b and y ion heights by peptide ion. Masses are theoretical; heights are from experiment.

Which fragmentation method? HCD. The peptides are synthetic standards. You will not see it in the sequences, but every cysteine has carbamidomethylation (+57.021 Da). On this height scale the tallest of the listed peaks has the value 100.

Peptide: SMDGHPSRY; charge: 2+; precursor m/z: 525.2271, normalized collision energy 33
219.080 6 b2
330.167 9 y5²⁺
334.107 3 b3
358.677 7 y6²⁺
416.191 13 y7²⁺
425.214 3 y3
434.690 4 b8²⁺
481.711 8 y8²⁺
522.267 100 y4
528.187 13 b5
659.326 8 y5
716.347 20 y6
831.374 31 y7

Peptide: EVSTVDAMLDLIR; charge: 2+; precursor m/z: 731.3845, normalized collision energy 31
175.119 17 y1
229.118 16 b2
288.203 6 y2
401.287 10 y3
516.314 12 y4
629.398 19 y5
760.439 23 y6
831.476 32 y7
946.503 100 y8
1045.571 35 y9
1146.619 12 y10
1233.651 43 y11

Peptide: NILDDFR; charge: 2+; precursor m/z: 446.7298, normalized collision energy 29
175.119 4 y1
228.134 19 b2
322.187 58 y2
333.166 1 y5²⁺
341.218 3 b3
437.214 13 y3
552.241 25 y4
665.325 100 y5
778.409 2 y6

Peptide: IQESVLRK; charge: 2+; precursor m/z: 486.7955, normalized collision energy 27
147.113 3 y1
242.150 46 b2
303.214 3 y2
366.224 2 y6²⁺
371.193 8 b3
413.743 3 b7²⁺
416.298 7 y3
430.253 39 y7²⁺
515.366 5 y4
602.398 26 y5
731.441 100 y6
826.478 3 b7
859.500 13 y7

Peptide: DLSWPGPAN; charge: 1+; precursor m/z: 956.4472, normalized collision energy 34
133.061 1 y1
204.098 2 y2
229.118 4 b2
301.151 31 y3
316.150 5 b3
358.172 15 y4
455.225 100 y5
641.304 5 y6

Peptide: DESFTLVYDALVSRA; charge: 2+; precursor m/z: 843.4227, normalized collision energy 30
245.077 25 b2
246.156 5 y2
332.109 18 b3
333.188 16 y3
432.257 17 y4
545.341 10 y5
580.225 10 b5
616.378 23 y6
693.309 8 b6
731.405 21 y7
792.377 5 b7
894.468 100 y8
993.536 70 y9
1106.620 46 y10
1207.668 34 y11

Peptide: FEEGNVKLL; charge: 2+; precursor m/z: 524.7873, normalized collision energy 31
132.102 17 y1
245.186 21 y2
277.118 100 b2
373.281 45 y3
406.161 10 b3
472.349 6 y4
577.225 7 b5
586.392 5 y5
643.414 29 y6
676.294 18 b6
772.456 75 y7
901.499 27 y8
917.473 13 b8